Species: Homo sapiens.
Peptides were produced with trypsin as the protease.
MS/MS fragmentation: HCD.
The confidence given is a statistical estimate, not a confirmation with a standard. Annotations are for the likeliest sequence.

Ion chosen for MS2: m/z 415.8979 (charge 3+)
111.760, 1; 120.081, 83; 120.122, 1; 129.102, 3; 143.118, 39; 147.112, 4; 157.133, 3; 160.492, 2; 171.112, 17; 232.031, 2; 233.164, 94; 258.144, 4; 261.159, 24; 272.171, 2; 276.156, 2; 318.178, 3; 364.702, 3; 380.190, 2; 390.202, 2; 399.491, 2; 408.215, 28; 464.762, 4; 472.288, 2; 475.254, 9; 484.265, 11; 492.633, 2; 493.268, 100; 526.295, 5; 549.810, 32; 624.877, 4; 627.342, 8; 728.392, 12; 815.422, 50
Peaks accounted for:
y1 147.112
y2 276.156
y4 526.295
y5 627.342
y6 728.392
y6++ 364.702
y7 815.422
y7++ 408.215
y8++ 464.762
y9++ 493.268
y10++ 549.810
b2 261.159
b3 318.178
y1-H2O 129.102
y2-H2O 258.144
y9-H2O++ 484.265
a2 233.164
internal LG-CO 143.118
internal LG 171.112
internal HLE 380.190
imm(F) 120.081
Match: FLGLSTTHLEK
P(correct): 99%
Alternative assignments: none close
Modified residues: none | Chemical formula: C57H92N14O17 | Theoretical neutral mass: 1244.6765 Da | Error: -3.7 ppm | Intensity explained: 94% | Bonds covered: 9 of 10 | Protein: Toll-like receptor 1 (TLR1, Q15399) | Position in protein: 143-153 | Precursor neutral mass: 1244.672 Da | Residues whose order the peaks leave open: H8-L9